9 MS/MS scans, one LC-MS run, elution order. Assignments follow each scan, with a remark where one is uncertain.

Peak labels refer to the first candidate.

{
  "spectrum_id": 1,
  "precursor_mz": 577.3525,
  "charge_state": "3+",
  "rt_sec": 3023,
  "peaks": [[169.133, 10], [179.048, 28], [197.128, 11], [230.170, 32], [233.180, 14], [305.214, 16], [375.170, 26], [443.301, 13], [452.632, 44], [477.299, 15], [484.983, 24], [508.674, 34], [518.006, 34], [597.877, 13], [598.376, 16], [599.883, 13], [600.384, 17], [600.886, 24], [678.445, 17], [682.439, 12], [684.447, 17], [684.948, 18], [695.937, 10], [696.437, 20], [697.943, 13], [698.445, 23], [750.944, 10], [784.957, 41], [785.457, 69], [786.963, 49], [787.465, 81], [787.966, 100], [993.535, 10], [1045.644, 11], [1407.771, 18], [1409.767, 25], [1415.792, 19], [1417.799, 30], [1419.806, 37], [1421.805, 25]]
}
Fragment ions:
| m/z | ion |
|---|---|
| 179.05 | y1 |
| 305.21 | tag ion |
| 375.17 | y3 |
| 678.45 | b4++ |
| 993.54 | y6 |
First choice: (+304.21)-K(+304.21)K(+304.21)GEPVC(+57.02)
Match confidence: strong
Precursor mass error: -1.2 ppm | Cleavages seen: 3 of 6 | Neutral mass: 1729.036 Da | Order taken from the database: K2-E4, P5-V6

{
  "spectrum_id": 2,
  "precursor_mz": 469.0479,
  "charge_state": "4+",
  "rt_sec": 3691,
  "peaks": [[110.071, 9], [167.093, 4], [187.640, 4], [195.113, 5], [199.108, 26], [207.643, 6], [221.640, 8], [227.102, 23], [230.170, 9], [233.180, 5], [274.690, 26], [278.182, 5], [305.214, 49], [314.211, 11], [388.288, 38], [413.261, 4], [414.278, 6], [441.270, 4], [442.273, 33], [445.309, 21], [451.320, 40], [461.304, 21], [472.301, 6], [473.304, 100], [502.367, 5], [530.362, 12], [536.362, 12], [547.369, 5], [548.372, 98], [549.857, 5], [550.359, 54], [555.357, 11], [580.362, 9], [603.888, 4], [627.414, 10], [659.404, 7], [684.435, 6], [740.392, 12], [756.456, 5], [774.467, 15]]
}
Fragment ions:
| m/z | ion |
|---|---|
| 195.11 | internal-PP |
| 199.11 | internal-PE-CO |
| 227.10 | internal-PE |
| 274.69 | y2++ |
| 305.21 | tag ion |
| 445.31 | a2 |
| 451.32 | y1 |
| 473.30 | b2 |
| 530.36 | y2-H2O |
| 548.37 | y2 |
| 550.36 | b5++ |
| 603.89 | y5++ |
| 627.41 | internal-PPK(+304.21) |
| 659.40 | y3-H2O |
| 756.46 | y4-H2O |
| 774.47 | y4 |
First choice: (+304.21)-PAPPK(+304.21)PEPK(+304.21)
Match confidence: strong
Precursor mass error: -1.6 ppm | Cleavages seen: 5 of 8 | Neutral mass: 1872.162 Da | Order taken from the database: P1-A2, P6-E7

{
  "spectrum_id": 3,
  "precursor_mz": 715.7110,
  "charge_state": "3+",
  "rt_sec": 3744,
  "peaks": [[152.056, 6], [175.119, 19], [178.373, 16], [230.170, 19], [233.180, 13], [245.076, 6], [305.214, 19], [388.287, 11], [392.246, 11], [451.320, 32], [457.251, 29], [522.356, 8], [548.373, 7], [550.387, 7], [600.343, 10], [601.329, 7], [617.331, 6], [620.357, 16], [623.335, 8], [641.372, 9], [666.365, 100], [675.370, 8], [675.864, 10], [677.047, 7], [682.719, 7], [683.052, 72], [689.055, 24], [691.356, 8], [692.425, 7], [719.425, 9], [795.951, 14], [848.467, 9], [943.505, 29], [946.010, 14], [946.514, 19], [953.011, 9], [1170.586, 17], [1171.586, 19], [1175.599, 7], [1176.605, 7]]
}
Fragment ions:
| m/z | ion |
|---|---|
| 175.12 | y1 |
| 305.21 | tag ion |
| 392.25 | b1 |
| 457.25 | y4 |
| 600.34 | y9-H3PO4++ |
| 620.36 | b3 |
| 683.05 | prec-H3PO4+++ |
| 719.43 | b4 |
| 795.95 | b10-H3PO4++ |
| 848.47 | b5 |
First choice: (+304.21)-SVEVEGPSK(+304.21)S(+79.97)PQGR
Match confidence: strong
Alternative assignments: (+304.21)-SVEVEGPS(+79.97)K(+304.21)SPQGR (very weak)
Positional isomers that this scan does not fully resolve.
Precursor mass error: -0.6 ppm | Cleavages seen: 6 of 13 | From protein: ORC ubiquitin ligase 1 (Obi1, Q8K2Y0) | Neutral mass: 2144.111 Da | Order taken from the database: V2-E3, G6-S10, P11-G13

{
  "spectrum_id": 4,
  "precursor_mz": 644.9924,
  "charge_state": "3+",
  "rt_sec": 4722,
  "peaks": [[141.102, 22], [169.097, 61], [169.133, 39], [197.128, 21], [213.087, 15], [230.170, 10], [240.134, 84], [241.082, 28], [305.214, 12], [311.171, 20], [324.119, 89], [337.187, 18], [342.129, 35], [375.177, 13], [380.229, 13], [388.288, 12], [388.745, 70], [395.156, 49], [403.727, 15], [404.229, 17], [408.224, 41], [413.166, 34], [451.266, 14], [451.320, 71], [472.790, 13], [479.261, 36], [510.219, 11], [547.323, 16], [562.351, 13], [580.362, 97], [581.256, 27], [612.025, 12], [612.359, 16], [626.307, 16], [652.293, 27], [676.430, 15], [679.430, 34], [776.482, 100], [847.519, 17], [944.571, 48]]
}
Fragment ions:
| m/z | ion |
|---|---|
| 141.10 | internal-AP-CO |
| 169.10 | internal-AP |
| 169.13 | internal-PV-CO |
| 197.13 | internal-PV |
| 240.13 | internal-APA |
| 241.08 | b2-H3PO4 |
| 305.21 | tag ion |
| 311.17 | internal-APAA |
| 337.19 | internal-PAAP |
| 342.13 | b3-H3PO4 |
| 380.23 | y4-NH3++ |
| 388.75 | y4++ |
| 408.22 | internal-PAAPA |
| 413.17 | b4-H3PO4 |
| 451.32 | y1 |
| 472.79 | y6++ |
| 479.26 | internal-PAAPAA |
| 510.22 | b5-H3PO4 |
| 562.35 | y2-H2O |
| 580.36 | y2 |
| 581.26 | b6-H3PO4 |
| 652.29 | b7-H3PO4 |
| 679.43 | y3 |
| 776.48 | y4 |
| 847.52 | y5 |
| 944.57 | y6 |
First choice: (+42.01)-S(+79.97)ETAPAAPAAPAPVEK(+304.21)
Match confidence: moderate
Alternative assignments: (+42.01)-SET(+79.97)APAAPAAPAPVEK(+304.21) (very weak)
Positional isomers that this scan does not fully resolve.
From protein: Histone H1.3 (H1-3, P43277) | Neutral mass: 1931.955 Da

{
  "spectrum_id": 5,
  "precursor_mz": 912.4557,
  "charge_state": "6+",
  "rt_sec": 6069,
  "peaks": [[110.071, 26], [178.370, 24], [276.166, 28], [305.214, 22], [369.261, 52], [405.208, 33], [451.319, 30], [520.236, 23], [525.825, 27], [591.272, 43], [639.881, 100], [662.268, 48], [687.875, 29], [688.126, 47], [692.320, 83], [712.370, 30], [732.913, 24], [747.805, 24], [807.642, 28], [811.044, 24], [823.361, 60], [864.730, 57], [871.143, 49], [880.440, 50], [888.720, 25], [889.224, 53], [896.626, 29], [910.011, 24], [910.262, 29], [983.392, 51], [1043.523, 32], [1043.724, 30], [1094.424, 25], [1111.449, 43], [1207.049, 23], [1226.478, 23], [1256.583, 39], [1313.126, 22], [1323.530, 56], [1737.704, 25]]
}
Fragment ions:
| m/z | ion |
|---|---|
| 110.07 | imm. H |
| 276.17 | y2 |
| 305.21 | tag ion |
| 369.26 | b1++ |
| 405.21 | y3 |
| 520.24 | y4 |
| 525.83 | b4++ |
| 591.27 | y5 |
| 662.27 | y11++ |
| 692.32 | y6 |
| 823.36 | y7 |
| 983.39 | y8 |
| 1094.42 | y9-NH3 |
| 1111.45 | y9 |
| 1207.05 | y18++ |
| 1226.48 | y10 |
| 1256.58 | y19++ |
| 1313.13 | y20++ |
| 1323.53 | y11 |
| 1737.70 | y15 |
First choice: (+304.21)-K(+304.21)PSELNGEAS(+79.97)K(+304.21)SQEMVHLVNK(+304.21)EPSETPDQC(+57.02)MTADETR
Match confidence: weak
Alternative assignments: (+304.21)-K(+304.21)PSELNGEASK(+304.21)S(+79.97)QEMVHLVNK(+304.21)EPSETPDQC(+57.02)MTADETR (weak); (+304.21)-K(+304.21)PS(+79.97)ELNGEASK(+304.21)SQEMVHLVNK(+304.21)EPSETPDQC(+57.02)MTADETR (very weak)
Positional isomers that this scan does not fully resolve.
From protein: CD44 antigen (Cd44, P15379) | Neutral mass: 5468.691 Da

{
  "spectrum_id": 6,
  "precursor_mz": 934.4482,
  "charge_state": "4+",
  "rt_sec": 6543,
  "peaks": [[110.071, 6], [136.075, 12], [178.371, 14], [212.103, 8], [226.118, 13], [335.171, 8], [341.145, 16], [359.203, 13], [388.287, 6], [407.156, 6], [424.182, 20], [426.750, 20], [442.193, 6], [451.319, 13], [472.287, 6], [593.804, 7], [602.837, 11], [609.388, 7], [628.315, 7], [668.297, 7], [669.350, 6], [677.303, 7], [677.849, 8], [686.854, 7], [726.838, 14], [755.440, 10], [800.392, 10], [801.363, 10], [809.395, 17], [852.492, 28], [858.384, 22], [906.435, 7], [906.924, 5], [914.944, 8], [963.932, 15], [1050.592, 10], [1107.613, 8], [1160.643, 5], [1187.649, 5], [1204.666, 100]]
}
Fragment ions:
| m/z | ion |
|---|---|
| 110.07 | imm. H |
| 136.08 | imm. Y |
| 212.10 | internal-NP |
| 226.12 | internal-PQ |
| 341.15 | internal-PQD |
| 359.20 | y3 |
| 426.75 | y8++ |
| 442.19 | internal-PQDT |
| 472.29 | y4 |
| 593.80 | b9-H3PO4++ |
| 602.84 | y12++ |
| 677.30 | b10-H2O++ |
| 686.85 | b11-H3PO4++ |
| 726.84 | b11-H2O++ |
| 755.44 | y7 |
| 801.36 | b12++ |
| 809.40 | b13-H3PO4++ |
| 852.49 | y8 |
| 858.38 | b13++ |
| 914.94 | b15-H3PO4++ |
| 963.93 | b15++ |
| 1050.59 | y10 |
| 1107.61 | y11 |
| 1187.65 | y12-NH3 |
| 1204.67 | y12 |
First choice: (+304.21)-TS(+79.97)SDSALHTSVMNPNPQDTYPGPTPPSVLPSR
Match confidence: very weak
Alternative assignments: (+304.21)-TSS(+79.97)DSALHTSVMNPNPQDTYPGPTPPSVLPSR (very weak); (+304.21)-TSSDS(+79.97)ALHTSVMNPNPQDTYPGPTPPSVLPSR (very weak); (+304.21)-T(+79.97)SSDSALHTSVMNPNPQDTYPGPTPPSVLPSR (very weak)
Positional isomers that this scan does not fully resolve.
Neutral mass: 3733.764 Da

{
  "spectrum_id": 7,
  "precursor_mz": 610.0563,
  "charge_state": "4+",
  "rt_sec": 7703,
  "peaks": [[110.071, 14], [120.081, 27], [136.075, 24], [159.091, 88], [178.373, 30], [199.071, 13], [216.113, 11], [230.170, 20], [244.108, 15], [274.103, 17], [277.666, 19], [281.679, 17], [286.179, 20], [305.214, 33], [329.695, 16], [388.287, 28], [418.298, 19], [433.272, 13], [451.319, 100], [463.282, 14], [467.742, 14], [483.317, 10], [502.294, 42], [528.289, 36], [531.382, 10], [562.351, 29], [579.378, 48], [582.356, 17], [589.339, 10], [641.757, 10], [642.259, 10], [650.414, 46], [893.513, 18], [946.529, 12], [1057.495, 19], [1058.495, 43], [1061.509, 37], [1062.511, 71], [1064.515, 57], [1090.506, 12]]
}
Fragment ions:
| m/z | ion |
|---|---|
| 159.09 | imm. W |
| 274.10 | internal-SEG |
| 281.68 | y2-NH3++ |
| 305.21 | tag ion |
| 433.27 | b1 |
| 451.32 | y1 |
| 502.29 | b2-H3PO4 |
| 562.35 | y2-NH3 |
| 579.38 | y2 |
| 650.41 | y3 |
| 893.51 | y5 |
First choice: (+304.21)-QS(+79.97)PSTC(+57.02)SEGLLGWAQK(+304.21)
Match confidence: strong
Precursor mass error: -1.8 ppm | Cleavages seen: 5 of 15 | From protein: 182 kDa tankyrase-1-binding protein (Tnks1bp1, P58871) | Neutral mass: 2436.196 Da | Order taken from the database: S2-L11, G12-W13

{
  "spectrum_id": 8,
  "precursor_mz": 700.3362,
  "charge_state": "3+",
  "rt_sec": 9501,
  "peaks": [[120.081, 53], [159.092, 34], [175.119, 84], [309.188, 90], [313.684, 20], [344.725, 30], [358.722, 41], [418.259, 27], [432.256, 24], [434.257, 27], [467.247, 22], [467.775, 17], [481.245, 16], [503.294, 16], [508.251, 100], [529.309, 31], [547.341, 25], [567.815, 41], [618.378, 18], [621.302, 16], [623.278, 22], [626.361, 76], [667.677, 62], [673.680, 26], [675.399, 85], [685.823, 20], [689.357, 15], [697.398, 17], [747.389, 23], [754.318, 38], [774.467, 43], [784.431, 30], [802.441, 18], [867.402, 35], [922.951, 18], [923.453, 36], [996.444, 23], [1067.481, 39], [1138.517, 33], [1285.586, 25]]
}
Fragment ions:
| m/z | ion |
|---|---|
| 120.08 | imm. F |
| 175.12 | y1 |
| 309.19 | b3-H3PO4++ |
| 358.72 | b4-H3PO4++ |
| 432.26 | b5-H3PO4++ |
| 467.78 | b6-H3PO4++ |
| 481.25 | b5++ |
| 503.29 | b7-H3PO4++ |
| 508.25 | y4 |
| 567.82 | b8-H3PO4++ |
| 623.28 | y5 |
| 667.68 | prec-H3PO4+++ |
| 747.39 | b11-H3PO4++ |
| 754.32 | y6 |
| 867.40 | y7 |
| 996.44 | y8 |
| 1067.48 | y9 |
| 1138.52 | y10 |
| 1285.59 | y11 |
First choice: (+304.21)-RSS(+79.97)VFAAEIMDAFDR
Match confidence: moderate
Alternative assignments: (+304.21)-RS(+79.97)SVFAAEIMDAFDR (very weak)
Positional isomers that this scan does not fully resolve.
From protein: Bcl-2-related ovarian killer protein (Bok, O35425) | Neutral mass: 2097.987 Da

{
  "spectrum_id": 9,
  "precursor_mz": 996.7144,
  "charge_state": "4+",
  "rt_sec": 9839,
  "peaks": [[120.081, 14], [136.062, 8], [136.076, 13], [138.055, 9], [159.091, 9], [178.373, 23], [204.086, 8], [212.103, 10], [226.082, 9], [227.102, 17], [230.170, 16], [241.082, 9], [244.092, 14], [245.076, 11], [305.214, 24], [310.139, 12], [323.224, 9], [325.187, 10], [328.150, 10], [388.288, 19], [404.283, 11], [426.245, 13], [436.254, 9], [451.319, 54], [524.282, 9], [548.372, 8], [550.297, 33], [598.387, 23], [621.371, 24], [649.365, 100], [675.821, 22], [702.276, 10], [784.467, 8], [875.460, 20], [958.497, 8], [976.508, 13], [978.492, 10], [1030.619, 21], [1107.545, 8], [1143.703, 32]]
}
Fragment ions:
| m/z | ion |
|---|---|
| 120.08 | imm. F |
| 159.09 | imm. W |
| 226.08 | internal-NE-H2O |
| 227.10 | internal-PE |
| 244.09 | internal-NE |
| 245.08 | internal-DE |
| 305.21 | tag ion |
| 310.14 | internal-PET-H2O |
| 328.15 | internal-PET |
| 436.25 | b1 |
| 451.32 | y1 |
| 550.30 | b2 |
| 598.39 | y2 |
| 621.37 | a3 |
| 649.37 | b3 |
| 702.28 | internal-PETMNE |
| 784.47 | y3 |
| 875.46 | b5 |
| 958.50 | b6-H2O |
| 976.51 | b6 |
| 1107.55 | b7 |
First choice: (+304.21)-MNVPETMNEVLDMS(+79.97)DDEGDK(+304.21)C(+57.02)TWFK(+304.21)
Match confidence: moderate
Alternative assignments: (+304.21)-MNVPETMNEVLDMSDDEGDK(+304.21)C(+57.02)T(+79.97)WFK(+304.21) (very weak)
Positional isomers that this scan does not fully resolve.
From protein: Ankyrin 3, epithelial (Ank3, G5E8K2) | Neutral mass: 3982.828 Da

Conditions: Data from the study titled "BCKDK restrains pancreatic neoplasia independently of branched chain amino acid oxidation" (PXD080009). Sample: Mus musculus. Sample conditions: material: pancreas tissue; extract: phosphopeptide enrichment (Fe-NTA). Proteins were cut into peptides with trypsin. Instrument and fragmentation method: Orbitrap Fusion Lumos, HCD.